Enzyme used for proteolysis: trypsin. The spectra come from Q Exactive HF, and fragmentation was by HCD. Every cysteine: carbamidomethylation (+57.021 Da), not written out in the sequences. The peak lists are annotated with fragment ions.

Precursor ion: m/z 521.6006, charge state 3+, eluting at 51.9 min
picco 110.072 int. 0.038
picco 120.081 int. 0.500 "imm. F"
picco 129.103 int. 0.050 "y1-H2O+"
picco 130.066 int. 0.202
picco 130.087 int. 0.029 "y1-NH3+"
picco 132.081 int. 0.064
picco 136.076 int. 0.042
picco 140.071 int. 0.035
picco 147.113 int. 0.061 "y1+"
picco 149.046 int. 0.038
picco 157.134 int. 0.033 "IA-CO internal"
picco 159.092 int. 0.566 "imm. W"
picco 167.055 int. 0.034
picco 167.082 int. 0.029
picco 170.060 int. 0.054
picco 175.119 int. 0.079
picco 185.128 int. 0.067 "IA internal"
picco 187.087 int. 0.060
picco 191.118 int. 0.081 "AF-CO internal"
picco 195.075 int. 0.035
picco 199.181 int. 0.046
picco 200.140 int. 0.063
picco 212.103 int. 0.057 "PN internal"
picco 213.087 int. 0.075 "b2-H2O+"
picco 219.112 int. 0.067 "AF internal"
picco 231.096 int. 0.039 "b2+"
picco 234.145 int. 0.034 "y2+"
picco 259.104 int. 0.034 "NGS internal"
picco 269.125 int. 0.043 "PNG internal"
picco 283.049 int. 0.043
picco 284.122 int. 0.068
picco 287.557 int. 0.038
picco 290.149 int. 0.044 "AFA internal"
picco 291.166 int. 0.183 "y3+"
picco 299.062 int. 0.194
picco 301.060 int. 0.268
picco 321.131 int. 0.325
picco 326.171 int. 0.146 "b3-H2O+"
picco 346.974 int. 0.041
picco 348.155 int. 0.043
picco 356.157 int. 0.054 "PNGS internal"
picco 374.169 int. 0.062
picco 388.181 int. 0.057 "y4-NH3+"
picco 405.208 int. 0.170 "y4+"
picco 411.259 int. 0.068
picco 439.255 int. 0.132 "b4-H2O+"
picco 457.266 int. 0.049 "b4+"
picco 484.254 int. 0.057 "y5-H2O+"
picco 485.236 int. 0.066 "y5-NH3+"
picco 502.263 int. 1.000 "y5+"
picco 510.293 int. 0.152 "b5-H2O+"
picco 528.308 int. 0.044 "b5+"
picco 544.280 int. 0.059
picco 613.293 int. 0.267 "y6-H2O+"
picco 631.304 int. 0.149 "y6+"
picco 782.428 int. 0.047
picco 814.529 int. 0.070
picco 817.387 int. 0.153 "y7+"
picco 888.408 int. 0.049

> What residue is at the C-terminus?
Lysine [K].

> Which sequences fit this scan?
ETIIAFAWEPNGSK - near certain